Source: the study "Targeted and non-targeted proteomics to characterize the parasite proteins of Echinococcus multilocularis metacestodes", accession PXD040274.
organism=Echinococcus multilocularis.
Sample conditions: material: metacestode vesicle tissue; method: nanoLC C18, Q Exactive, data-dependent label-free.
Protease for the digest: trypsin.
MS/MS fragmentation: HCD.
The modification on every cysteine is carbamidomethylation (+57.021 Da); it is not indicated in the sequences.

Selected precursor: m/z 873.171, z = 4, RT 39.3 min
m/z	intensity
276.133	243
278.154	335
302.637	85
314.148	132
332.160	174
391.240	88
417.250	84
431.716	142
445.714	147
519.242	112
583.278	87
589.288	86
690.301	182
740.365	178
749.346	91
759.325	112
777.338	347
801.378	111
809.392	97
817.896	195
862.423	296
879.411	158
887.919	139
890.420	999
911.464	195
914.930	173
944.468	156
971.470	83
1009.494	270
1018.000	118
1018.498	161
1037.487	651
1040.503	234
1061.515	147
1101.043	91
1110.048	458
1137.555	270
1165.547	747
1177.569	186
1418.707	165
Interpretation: FRCPEALYQPSFLGM(ox)EAVGIHETTFNSIMK
Est. probability: 0.60
Close rivals: none close
Peak identities:
y(2) 278.15
internal-PSF-H2O 314.15
internal-PSF 332.16
y(3) 391.24
b(9)++ 583.28
b(5) 690.30
y(27)+++ 1009.49
b(8) 1037.49
a(9) 1137.56
b(9) 1165.55